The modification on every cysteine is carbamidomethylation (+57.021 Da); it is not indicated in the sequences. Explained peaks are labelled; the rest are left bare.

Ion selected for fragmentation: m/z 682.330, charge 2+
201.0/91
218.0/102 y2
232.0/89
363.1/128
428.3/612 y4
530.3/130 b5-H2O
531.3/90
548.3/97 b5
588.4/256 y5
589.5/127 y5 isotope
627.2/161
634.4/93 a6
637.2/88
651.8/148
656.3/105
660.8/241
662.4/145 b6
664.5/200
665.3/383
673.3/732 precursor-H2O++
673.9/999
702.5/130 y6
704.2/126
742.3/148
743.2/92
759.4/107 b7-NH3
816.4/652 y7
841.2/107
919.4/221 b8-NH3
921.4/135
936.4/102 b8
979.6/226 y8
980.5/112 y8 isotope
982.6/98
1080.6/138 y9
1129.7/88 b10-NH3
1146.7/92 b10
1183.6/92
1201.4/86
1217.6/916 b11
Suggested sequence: GPETYNNCPIAK [99%]
Molecular formula: C58H90N16O20S
Monoisotopic mass: 1362.6238 Da
Precursor neutral mass: 1362.645 Da
Residues the ladder does not order: G1-E3, P9-I10

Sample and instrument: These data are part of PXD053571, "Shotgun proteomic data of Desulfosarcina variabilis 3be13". Sample organism: Desulfosarcina variabilis str. Montpellier. Recorded for this sample: strain: 3be13; material: cell pellet. Digest: trypsin. MS instrument: Bruker Daltonics amaZon series. Fragment m/z values are accurate only to about 0.5.